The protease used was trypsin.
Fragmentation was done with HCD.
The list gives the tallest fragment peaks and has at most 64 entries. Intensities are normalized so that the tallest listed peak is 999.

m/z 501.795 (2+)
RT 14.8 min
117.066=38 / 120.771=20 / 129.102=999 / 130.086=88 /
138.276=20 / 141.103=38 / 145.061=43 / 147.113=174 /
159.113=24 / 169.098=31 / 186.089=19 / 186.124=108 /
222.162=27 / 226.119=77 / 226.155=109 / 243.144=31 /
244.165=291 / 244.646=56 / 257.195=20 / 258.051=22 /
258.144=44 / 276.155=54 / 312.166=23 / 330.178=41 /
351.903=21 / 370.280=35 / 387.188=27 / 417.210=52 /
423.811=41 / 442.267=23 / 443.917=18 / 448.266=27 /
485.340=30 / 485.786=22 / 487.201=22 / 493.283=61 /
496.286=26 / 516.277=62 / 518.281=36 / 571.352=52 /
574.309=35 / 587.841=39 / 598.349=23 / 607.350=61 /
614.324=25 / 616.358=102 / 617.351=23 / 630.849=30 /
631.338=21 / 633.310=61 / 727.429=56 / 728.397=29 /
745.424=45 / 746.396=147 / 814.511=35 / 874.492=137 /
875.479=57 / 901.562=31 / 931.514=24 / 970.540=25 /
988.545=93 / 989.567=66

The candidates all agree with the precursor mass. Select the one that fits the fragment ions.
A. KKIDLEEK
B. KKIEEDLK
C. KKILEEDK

A.

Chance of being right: 99%
Marked peaks: 129.102 is y1-H2O | 147.113 is y1 | 746.396 is y6 | 874.492 is y7 | 130.086 is y1-NH3 | 493.283 is p-NH3^2 | 633.310 is y5 | 727.429 is b6 | 276.155 is y2 | 258.144 is y2-H2O | 518.281 is y4 | 370.280 is b3 | 728.397 is y6-H2O | 387.188 is y3-H2O | 487.201 is internal DLEE | 257.195 is b2